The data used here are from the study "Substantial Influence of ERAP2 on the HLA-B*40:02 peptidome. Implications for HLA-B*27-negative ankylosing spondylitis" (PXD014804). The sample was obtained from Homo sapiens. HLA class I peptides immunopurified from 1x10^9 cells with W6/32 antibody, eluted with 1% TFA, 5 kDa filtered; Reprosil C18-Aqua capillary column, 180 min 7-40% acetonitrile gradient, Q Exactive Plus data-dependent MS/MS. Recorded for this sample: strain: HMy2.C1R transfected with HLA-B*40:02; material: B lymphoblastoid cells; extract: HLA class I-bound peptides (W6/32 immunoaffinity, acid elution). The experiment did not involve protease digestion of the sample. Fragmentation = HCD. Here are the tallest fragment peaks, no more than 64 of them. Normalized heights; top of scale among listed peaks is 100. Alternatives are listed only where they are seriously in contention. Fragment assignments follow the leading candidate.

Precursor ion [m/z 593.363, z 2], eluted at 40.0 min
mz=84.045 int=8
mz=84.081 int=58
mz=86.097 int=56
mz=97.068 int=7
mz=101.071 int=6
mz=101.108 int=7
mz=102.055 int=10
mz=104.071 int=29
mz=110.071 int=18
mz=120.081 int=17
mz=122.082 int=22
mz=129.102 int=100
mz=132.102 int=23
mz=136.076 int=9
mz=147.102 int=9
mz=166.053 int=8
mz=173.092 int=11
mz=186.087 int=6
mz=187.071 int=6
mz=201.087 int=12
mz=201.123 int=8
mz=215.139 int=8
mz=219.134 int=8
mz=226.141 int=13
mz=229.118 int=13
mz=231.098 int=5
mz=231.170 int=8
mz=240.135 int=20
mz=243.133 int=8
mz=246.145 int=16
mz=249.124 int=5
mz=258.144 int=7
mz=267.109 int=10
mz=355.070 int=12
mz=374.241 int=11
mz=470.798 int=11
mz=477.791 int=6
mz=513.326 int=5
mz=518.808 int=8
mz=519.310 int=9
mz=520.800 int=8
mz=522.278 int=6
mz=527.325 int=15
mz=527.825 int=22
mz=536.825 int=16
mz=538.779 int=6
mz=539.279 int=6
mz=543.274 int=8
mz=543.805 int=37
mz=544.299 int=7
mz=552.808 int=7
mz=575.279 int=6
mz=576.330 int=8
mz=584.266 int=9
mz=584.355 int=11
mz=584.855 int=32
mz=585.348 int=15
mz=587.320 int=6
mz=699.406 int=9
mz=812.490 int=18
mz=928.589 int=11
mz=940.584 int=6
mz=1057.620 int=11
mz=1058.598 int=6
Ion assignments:
* 132.10 = y1 +L
* 246.15 = y2 +N
* 374.24 = y3 +K
* 928.59 = y8
* 1057.62 = y9 +E
* 258.14 = b2 +KE
* 699.41 = b6
* 812.49 = b7 +I
* 940.58 = b8 +K
* 470.80 = b8²⁺
* 527.83 = b9²⁺ +N
* 229.12 = y2-NH3
* 520.80 = y9-NH3²⁺
* 240.14 = b2-H2O
* 518.81 = b9-H2O²⁺
* 519.31 = b9-NH3²⁺
* 101.11 = a1
* 584.36 = p-H2O²⁺
* 584.86 = p-NH3²⁺
* 84.05 = E-H2O immonium
* 84.08 = K-NH3 immonium
* 86.10 = L/I immonium
* 102.06 = E immonium
Likeliest peptide: KEAEKIIKNL
Estimated probability: 60%
Other candidates: KELQISLKQV (30%); KEVVKVEKNL (10%)
The evidence is split between these peptides.